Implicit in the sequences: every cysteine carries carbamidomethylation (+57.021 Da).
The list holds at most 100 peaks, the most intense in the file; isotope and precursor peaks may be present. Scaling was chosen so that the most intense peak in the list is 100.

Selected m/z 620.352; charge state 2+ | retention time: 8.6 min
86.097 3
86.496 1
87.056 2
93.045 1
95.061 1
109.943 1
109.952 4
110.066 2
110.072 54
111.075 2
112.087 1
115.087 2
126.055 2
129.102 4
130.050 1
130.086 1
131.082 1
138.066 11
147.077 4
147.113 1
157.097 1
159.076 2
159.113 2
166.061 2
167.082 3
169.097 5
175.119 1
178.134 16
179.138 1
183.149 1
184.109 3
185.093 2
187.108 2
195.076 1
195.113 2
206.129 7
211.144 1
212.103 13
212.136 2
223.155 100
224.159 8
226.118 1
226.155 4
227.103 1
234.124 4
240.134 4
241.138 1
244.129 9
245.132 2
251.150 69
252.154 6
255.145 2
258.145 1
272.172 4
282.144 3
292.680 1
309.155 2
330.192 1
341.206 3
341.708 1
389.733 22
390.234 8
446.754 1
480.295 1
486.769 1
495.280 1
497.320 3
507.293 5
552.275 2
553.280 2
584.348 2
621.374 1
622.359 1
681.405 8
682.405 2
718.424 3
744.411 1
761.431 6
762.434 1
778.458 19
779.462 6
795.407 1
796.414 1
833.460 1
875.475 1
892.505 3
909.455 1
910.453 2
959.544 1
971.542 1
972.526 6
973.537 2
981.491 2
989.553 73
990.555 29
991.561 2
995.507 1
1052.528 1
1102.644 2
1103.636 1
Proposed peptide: HLPNPPSPKPR, 99%
Formula: C56H90N18O14 | Calculated monoisotopic mass: 1238.6884 Da | Bonds covered: 9 of 10 | Neutral mass: 1238.689 Da | Residues the ladder does not order: P8-K9
Fragment annotation:
  86.097 immonium L/I
  87.056 immonium N
  110.072 immonium H
  111.075 immonium H+i
  112.087 immonium R-17
  157.097 int(PS-28)
  167.082 int(PS-18)
  175.119 y1
  183.149 int(LP-28)
  184.109 int(PN-28)
  185.093 int(PS)
  195.113 int(PP)
  211.144 int(LP)
  212.103 int(PN)
  223.155 a2
  224.159 a2+i
  226.155 int(PK)
  251.150 b2
  252.154 b2+i
  255.145 y2-17
  272.172 y2
  282.144 int(PPS)
  292.680 y5(2+)
  309.155 int(PNP)
  330.192 b3-18
  341.206 y6(2+)
  341.708 y6(2+)+i
  389.733 y7(2+)
  390.234 y7(2+)+i
  446.754 y8(2+)
  480.295 y4-17
  486.769 y9-17(2+)
  495.280 y9(2+)
  497.320 y4
  507.293 int(PPSPK)
  584.348 y5
  681.405 y6
  682.405 y6+i
  761.431 y7-17
  762.434 y7-17+i
  778.458 y7
  779.462 y7+i
  875.475 y8-17
  892.505 y8
  971.542 y9-18
  972.526 y9-17
  973.537 y9-17+i
  989.553 y9
  990.555 y9+i
  991.561 y9+2i
  1102.644 y10
Probable second peptide in the scan: VSAANSRPPNPQ, 2+, precursor 619.32. Ions: y1 147.077, b2 187.108, y2 244.129, b3 258.145, y5 552.275, y7 795.407, y8 909.455

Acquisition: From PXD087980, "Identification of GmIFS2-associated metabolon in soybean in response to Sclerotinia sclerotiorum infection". The sample material stems from Glycine max. Stem protein extract; anti-GFP magnetic bead co-IP; on-bead trypsin digestion; HLB cleanup; Easy-nLC 1000 C18 nano-LC, 150 min gradient; Q Exactive top-10 DDA, m/z 300–2000. The sample: strain: Williams 82; material: stem; genotype: GmIFS2-YFP transgenic; treatment: Sclerotinia sclerotiorum infection; extract: anti-GFP co-immunoprecipitation. The proteins had been digested by trypsin. The measurements were made on Q Exactive.